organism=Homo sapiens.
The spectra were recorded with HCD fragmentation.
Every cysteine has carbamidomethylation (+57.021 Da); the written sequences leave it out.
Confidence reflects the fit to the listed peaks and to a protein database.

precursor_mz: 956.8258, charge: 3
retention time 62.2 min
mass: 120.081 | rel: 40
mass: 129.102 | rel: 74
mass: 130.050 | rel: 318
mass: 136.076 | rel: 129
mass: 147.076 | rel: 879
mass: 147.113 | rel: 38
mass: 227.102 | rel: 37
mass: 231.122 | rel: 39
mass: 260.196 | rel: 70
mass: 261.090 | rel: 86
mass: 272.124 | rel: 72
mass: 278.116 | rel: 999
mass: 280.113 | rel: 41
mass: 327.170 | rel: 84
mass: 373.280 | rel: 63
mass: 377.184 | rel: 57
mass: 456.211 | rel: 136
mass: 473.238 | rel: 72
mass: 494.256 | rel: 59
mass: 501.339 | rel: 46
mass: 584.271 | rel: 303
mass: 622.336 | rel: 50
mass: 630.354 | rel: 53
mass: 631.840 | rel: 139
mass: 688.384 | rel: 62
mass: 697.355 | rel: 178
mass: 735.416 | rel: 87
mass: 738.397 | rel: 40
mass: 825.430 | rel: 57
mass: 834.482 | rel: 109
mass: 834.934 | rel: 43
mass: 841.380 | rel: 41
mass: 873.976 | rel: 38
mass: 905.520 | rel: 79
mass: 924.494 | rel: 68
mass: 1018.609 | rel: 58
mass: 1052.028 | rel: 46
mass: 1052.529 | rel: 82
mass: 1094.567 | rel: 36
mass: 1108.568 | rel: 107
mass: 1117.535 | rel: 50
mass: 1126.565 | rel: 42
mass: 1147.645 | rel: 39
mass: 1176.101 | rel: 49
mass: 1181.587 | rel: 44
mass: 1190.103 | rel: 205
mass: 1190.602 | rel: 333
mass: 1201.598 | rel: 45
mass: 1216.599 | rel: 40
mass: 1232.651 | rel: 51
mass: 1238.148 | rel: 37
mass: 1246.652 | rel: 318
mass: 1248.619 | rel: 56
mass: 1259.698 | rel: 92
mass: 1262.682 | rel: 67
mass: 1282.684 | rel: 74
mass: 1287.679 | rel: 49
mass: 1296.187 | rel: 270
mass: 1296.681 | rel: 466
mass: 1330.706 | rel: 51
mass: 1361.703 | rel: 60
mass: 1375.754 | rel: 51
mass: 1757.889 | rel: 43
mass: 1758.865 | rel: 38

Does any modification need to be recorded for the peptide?
No reportable modification.

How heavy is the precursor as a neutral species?
2867.456 Da, the result of (m/z minus 1.00728) times 3.

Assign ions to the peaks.
147.076 = y_1 +Q | 278.116 = y_2 +M | 377.184 = y_3 +V | 1201.598 = y_10 | 622.336 = b_5 | 735.416 = b_6 +I | 834.482 = b_7 +V | 905.520 = b_8 +A | 1018.609 = b_9 +L | 1147.645 = b_10 +E | 1262.682 = b_11 +D | 631.840 = b_11^2 | 1375.754 = b_12 +I | 688.384 = b_12^2 | 1052.028 = b_18^2 | 1108.568 = b_19^2 +L | 1190.103 = b_20^2 +Y | 1246.652 = b_21^2 +L | 1296.187 = b_22^2 +V | 1361.703 = b_23^2 +M | 130.050 = y_1-NH3 | 261.090 = y_2-NH3 | 473.238 = y_4-NH3 | 825.430 = b_14-H2O^2 | 1181.587 = b_20-NH3^2 | 1238.148 = b_21-NH3^2 | 1287.679 = b_22-NH3^2 | 738.397 = PNHLYL internal | 136.076 = Imm-Y | 1052.529 = b_18^2 iso1 | 1190.602 = b_20^2 iso1 | 1296.681 = b_22^2 iso1

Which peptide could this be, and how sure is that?
IKHENIVALEDIYESPNHLYLVMQ
Certainty: 99%

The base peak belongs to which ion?
The annotation at m/z 278.116 is y_2, which stands for the last 2 residues (MQ), charge 1+.

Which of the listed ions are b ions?
b5, b6, b7, b8, b9, b10, b11, b12, b18, b19, b20, b21, b22 and b23.